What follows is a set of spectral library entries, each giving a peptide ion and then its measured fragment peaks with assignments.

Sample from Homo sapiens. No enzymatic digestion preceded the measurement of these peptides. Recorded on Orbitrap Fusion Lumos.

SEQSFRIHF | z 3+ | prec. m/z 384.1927
110.0713 48% = Imm-H
120.0807 53% = Imm-F
126.0548 33%
129.0658 11%
132.1019 2%
144.0654 7%
147.0762 2%
153.0656 4%
154.0496 24%
156.0765 4%
166.0611 2%
166.0861 23% = y1
170.0923 2%
171.0763 31%
172.0603 4%
188.1025 2%
189.0867 71% = a2
198.0869 3%
199.0710 5% = b2-H2O
207.1124 3%
212.1032 3%
217.0816 19% = b2
223.1552 3% = internal IH-CO
240.0974 9% = internal EQ-H2O
241.0816 2%
251.1498 3% = internal IH
258.1082 2% = internal EQ
285.1341 6% = y2-H2O
286.6686 3% = y4++
287.1501 2%
303.1446 27% = y2
327.1290 4% = b3-H2O
362.2052 19%
375.6943 3%
376.2026 8%
377.1963 2%
379.2552 3%
391.2081 6% = internal SFR
416.2291 4% = y3
430.2050 2%
449.7309 6%
458.7419 27% = y7-H2O++
474.2461 3%
501.2561 2%
502.2400 34%
504.2920 3% = internal SFRI
519.2665 11% = internal QSFR
521.3156 2%
526.3239 9%
554.3186 3% = y4-H2O
555.3019 6% = y4-NH3
572.3292 14% = y4
587.3289 25%
597.3144 2%
604.3559 8%
613.2725 5%
613.3566 29%
614.3495 3%
615.3237 35%
630.2981 18%
632.3502 16%
641.3510 20%
648.3096 7%
659.3613 9%
698.3599 4%
702.3702 4% = y5-NH3
706.3740 8%
715.3879 13%
719.3981 35% = y5
724.3883 88%
726.3563 5%
733.3972 5%
734.3697 3%
735.3401 7% = b6
741.4136 11%
743.3821 17%
752.3828 40%
761.3911 6%
769.4092 37%
770.4024 16%
771.3928 5%
787.4195 3%
789.4072 6% = y6-NH3
806.4300 99% = y6
820.4318 5% = a7
835.4192 13%
848.4248 2% = b7
852.4470 26%
863.4120 6%
870.4625 9%
880.4401 17%
888.5093 3%
898.4512 4%
899.4517 18%
917.4622 100% = y7-NH3
934.4875 20% = y7
1028.4928 23%
1045.5189 34% = y8-H2O
1063.5280 6% = y8
1085.5132 9%
Chance of being right: 99%

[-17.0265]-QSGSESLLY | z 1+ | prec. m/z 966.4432
110.0712 2%
117.0657 7% = internal SG-CO
120.0806 1%
127.0501 2% = internal SG-H2O
129.1020 7%
136.0753 2% = Imm-Y
145.0605 4% = internal SG
171.0765 3% = a2
173.1282 3% = internal SL-CO
181.0603 5%
182.0807 2% = y1
199.0708 53% = b2
199.1800 5% = internal LL-CO
201.1230 7% = internal SL
210.0868 2%
217.0814 9% = internal SE
227.1755 2% = internal LL
228.0970 1% = a3
238.0816 1%
245.1852 1%
250.0815 3%
256.0919 6% = b3
266.1487 1%
268.0920 7%
274.1024 4% = internal GSE
286.1025 14% = internal SES-H2O
295.1645 7% = y2
297.1177 4%
298.1030 2%
304.1130 6% = internal SES
307.1028 4%
312.1549 3% = internal ESL-H2O
314.2066 2% = internal SLL
315.1290 30% = a4
325.1132 48% = b4-H2O
330.1643 1% = internal ESL
343.1237 74% = b4
361.1337 3% = internal SGSE
381.1756 1%
399.1863 1%
408.1496 2%
424.1466 1%
426.1607 8%
436.1451 8%
438.1968 2%
444.1704 3% = a5
454.1555 70% = b5-H2O
456.2071 2%
472.1662 29% = b5
478.1559 3%
495.1820 2%
496.1671 4%
505.1663 9%
507.2187 2%
513.1922 6%
514.1753 1%
523.1770 50%
525.2288 1%
531.2034 5% = a6
541.1876 100% = b6-H2O
559.1980 33% = b6
559.2504 1%
608.2691 3%
618.2478 1%
626.2773 8%
636.2604 5%
644.2866 2% = a7
654.2709 13% = b7-H2O
672.2828 3% = b7
739.3553 1%
Chance of being right: 99%

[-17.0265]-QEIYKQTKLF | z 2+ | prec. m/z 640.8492
116.0705 2%
120.0806 4% = Imm-F
129.1021 12%
136.0757 13% = Imm-Y
166.0861 3% = y1
182.0809 2%
188.0704 2%
197.1646 1%
205.0965 1%
217.0969 1%
230.1492 1%
279.1697 9% = y2
292.1651 3%
326.1705 2% = a3
354.1650 6% = b3
358.2077 1% = internal KQT
381.7282 2%
407.2640 2% = y3
471.2922 1% = internal QTKL
486.3025 4% = internal KQTK
489.2310 2% = a4
508.3133 2% = y4
517.2288 2% = b4
527.1882 1%
536.1987 2%
549.6940 3%
581.3779 2%
599.3868 4%
601.2833 2%
619.3453 1% = y5-NH3
625.0375 1%
625.3687 1%
631.2199 2%
632.3386 2% = precursor-NH3++
636.3719 4% = y5
649.3668 4%
662.7285 2%
663.0630 1%
712.0753 1%
755.3699 2% = b6-H2O
762.4517 4%
764.4650 7% = y6
773.3807 5% = b6
786.2783 2%
823.2562 1%
856.4208 3% = b7-H2O
874.4288 9% = b7
875.5344 2%
891.4540 3%
923.3173 3%
927.5306 9% = y7
943.4531 2%
951.3113 6%
969.3237 7%
984.5104 3% = b8-H2O
1002.5244 14% = b8
1040.6112 4% = y8
1070.3853 13%
1087.6117 13% = a9
1097.5968 19% = b9-H2O
1099.3773 11%
1115.6046 35% = b9
1116.3944 31%
1133.6005 4%
1234.7000 2%
1244.4187 3%
1262.4349 12%
1262.6664 4%
1279.4518 46%
1280.6844 100% = precursor
1873.0894 6%
1986.1772 4%
2133.2009 3%
Chance of being right: 99%

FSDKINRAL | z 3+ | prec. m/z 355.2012
103.0539 2%
120.0807 100% = Imm-F
129.1021 33%
132.1018 2% = y1
143.1176 1%
153.1382 1%
157.0600 2%
162.0913 1%
175.0707 2% = internal SD-CO
178.1479 1%
187.1261 2%
193.1167 1%
203.0658 2% = internal SD
209.0922 1%
213.1050 1%
216.9675 1%
226.1178 8%
234.1479 2%
243.1539 2% = internal NR-CO
244.1288 1% = internal DK
245.2144 1%
254.1246 1%
271.1494 1% = internal NR
276.9879 2%
285.0086 2%
313.1497 2%
359.2411 1% = y3
360.1998 1%
402.2203 1%
415.2475 2% = y7++
444.2430 4% = internal SDKI
455.2718 2% = y4-H2O
458.7633 2% = y8++
473.2820 45% = y4
484.2538 1%
586.3661 58% = y5
596.3517 2%
697.4333 8% = y6-NH3
714.4661 22% = y6
804.5667 2%
881.1837 2%
885.3441 2%
911.5861 2%
Chance of being right: 99%

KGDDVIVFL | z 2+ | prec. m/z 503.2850
120.0807 50% = Imm-F
129.1021 8%
132.1018 17% = y1
136.0756 4%
166.0860 1%
217.1363 1%
219.1488 3% = internal VF-CO
233.1642 2%
247.1430 4% = internal VF
279.1697 39% = y2
299.0614 1%
301.1494 1% = b3
359.1555 1%
370.1714 2%
387.1504 3% = internal GDDV
398.1656 3% = b4-H2O
416.1770 3% = b4
469.2350 1%
480.7740 1%
487.2510 2% = a5
497.2339 2% = b5-H2O
500.2345 3%
515.2449 15% = b5
531.2151 1%
531.7610 1%
568.3125 2%
577.5883 1%
582.3235 1%
586.3174 1%
599.3028 2%
600.3370 4% = a6
610.3171 2% = b6-H2O
614.3130 6%
628.3288 42% = b6
631.8615 1%
662.3108 3%
672.6943 1%
681.3903 1%
683.3889 1%
684.2784 1%
684.9033 1%
699.4020 14% = a7
709.3848 3% = b7-H2O
727.3973 100% = b7
734.2393 1%
745.4404 1%
745.8487 1%
761.3785 2%
761.5004 1%
775.3967 5%
794.1066 1%
846.4700 5% = a8
856.4537 1% = b8-H2O
874.4654 34% = b8
897.8621 1%
904.4006 1%
915.7729 1%
Chance of being right: 99%